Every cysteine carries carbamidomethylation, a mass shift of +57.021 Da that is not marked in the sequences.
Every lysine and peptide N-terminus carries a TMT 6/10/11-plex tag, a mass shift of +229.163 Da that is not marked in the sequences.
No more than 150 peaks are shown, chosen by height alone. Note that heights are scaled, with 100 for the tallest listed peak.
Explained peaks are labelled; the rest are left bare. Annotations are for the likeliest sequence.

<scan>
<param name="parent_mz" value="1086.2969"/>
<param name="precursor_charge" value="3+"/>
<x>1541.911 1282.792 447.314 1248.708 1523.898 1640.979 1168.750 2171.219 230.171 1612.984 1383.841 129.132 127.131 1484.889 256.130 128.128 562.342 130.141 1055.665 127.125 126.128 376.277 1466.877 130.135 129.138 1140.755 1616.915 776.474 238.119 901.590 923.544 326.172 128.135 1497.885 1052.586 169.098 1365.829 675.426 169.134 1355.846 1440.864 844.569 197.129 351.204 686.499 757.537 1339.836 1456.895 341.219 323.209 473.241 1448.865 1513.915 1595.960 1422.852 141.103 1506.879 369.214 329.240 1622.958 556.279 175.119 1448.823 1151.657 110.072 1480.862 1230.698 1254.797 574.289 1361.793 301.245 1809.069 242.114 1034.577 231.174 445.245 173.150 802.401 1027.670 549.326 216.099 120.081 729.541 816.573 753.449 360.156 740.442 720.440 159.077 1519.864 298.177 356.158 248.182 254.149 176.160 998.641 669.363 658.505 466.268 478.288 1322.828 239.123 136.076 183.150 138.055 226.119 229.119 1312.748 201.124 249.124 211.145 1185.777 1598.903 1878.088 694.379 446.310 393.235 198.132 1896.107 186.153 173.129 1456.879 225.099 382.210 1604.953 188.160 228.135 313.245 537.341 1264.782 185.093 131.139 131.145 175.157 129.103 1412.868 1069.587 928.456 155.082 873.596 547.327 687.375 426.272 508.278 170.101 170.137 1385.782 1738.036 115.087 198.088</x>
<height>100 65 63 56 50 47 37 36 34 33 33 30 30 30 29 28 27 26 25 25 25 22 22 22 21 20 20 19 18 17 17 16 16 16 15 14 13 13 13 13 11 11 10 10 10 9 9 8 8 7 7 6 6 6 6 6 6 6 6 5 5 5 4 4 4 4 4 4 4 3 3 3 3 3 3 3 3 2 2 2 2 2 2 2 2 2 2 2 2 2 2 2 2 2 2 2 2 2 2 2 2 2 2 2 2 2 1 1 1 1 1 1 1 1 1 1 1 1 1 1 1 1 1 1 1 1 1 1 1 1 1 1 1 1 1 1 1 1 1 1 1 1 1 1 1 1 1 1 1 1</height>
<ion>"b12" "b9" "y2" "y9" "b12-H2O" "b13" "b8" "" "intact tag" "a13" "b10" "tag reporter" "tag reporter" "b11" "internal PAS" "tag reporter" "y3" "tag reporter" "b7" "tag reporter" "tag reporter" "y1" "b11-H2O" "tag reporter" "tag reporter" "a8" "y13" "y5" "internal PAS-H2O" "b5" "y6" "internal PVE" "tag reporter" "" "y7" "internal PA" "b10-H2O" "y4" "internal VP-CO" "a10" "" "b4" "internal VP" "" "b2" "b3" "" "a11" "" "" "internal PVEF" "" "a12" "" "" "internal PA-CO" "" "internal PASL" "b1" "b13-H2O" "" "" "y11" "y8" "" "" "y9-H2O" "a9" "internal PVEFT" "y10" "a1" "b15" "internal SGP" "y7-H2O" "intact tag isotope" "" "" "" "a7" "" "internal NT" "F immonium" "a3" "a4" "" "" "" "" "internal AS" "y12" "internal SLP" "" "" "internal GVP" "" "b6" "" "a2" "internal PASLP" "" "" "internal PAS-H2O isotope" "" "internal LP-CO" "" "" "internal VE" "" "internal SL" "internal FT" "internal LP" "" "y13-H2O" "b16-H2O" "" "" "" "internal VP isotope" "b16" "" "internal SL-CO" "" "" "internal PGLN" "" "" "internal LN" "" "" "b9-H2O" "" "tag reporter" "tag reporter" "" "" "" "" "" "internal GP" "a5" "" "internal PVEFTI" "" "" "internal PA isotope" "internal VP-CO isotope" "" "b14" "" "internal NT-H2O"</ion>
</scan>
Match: VKASGPGLNTTGVPASLPVEFTIDAK (confidence 99%)
Mods: only the fixed ones
Calculated mass: 3255.8687 Da
Error: +0.0 ppm
From protein: Filamin-A (FLNA, P21333)
Location: 1548-1573
Neutral mass: 3255.869 Da
Residues whose order the peaks leave open: none

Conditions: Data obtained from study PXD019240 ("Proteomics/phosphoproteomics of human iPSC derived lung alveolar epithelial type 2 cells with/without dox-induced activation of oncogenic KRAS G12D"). In terms of species, the sample is from Homo sapiens. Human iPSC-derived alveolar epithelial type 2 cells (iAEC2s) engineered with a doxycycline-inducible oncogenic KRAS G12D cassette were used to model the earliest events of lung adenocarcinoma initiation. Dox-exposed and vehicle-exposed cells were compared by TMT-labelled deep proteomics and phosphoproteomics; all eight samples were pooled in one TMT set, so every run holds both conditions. Sample details: strain: iPSC line with NKX2-1 GFP and SFTPC tdTomato reporters; material: iPSC-derived alveolar epithelial type 2 cells; genotype: doxycycline-inducible KRAS G12D in AAVS1; extract: whole proteome; tmt mix: doxycycline vs vehicle. Enzymatic digestion was performed using trypsin. Measurements were performed with Q Exactive HF-X as the instrument. Peaks come from MaxQuant's processed lists, in which most multiply charged fragments are given as 1+.